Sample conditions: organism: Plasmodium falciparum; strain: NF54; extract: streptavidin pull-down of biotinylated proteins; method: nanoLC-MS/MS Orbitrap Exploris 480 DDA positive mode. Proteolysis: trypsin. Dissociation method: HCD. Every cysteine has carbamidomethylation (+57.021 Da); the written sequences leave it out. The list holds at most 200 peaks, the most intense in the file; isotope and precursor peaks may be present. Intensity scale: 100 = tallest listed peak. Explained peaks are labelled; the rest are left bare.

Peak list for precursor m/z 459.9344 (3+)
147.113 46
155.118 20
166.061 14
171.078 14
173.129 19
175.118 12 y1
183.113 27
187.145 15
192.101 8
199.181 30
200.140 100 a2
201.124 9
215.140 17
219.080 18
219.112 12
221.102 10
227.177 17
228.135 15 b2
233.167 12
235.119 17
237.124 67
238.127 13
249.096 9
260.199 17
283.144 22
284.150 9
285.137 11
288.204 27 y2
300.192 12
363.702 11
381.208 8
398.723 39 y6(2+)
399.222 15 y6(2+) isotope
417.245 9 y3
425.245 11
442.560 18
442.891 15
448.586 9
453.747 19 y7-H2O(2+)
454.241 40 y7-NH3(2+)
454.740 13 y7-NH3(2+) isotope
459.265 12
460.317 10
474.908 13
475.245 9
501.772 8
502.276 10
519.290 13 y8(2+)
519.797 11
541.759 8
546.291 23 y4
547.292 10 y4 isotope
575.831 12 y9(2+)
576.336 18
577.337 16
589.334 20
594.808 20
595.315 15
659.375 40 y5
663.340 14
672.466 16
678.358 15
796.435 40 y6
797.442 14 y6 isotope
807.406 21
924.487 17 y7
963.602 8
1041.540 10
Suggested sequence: NILLQHLEELR
Estimated probability: 0.99
PTMs: none
Chemical formula: C61H104N18O18
Monoisotopic mass: 1376.7776 Da
Precursor mass error: +2.7 ppm
Backbone bonds with an ion: 9 of 10
Observed mass: 1376.781 Da